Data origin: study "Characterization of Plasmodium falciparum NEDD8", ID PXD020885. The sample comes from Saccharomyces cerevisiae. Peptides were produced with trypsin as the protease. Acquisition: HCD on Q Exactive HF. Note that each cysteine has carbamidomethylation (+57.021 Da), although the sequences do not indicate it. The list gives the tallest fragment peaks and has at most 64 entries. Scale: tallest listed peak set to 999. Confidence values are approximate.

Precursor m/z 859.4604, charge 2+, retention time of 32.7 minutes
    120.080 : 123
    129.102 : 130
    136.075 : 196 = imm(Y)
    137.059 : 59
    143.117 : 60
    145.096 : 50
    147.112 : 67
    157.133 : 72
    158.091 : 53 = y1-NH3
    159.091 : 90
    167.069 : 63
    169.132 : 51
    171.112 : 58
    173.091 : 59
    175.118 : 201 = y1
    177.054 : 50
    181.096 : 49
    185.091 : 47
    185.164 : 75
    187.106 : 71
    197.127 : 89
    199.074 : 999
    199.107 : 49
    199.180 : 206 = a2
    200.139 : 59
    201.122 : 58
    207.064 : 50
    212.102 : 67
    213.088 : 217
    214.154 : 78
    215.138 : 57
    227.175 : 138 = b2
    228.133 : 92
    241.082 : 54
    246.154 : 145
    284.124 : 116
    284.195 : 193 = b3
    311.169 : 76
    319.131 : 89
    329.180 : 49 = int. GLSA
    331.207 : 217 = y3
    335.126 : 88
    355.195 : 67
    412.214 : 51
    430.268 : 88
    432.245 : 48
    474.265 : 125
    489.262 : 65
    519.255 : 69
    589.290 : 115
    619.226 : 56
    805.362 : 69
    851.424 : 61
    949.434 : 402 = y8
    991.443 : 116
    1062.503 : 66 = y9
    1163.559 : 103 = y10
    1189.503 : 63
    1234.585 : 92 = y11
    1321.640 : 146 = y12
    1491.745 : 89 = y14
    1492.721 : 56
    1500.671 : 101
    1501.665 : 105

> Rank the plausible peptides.
1) IIGLSATLPNYEDVGR (0.99)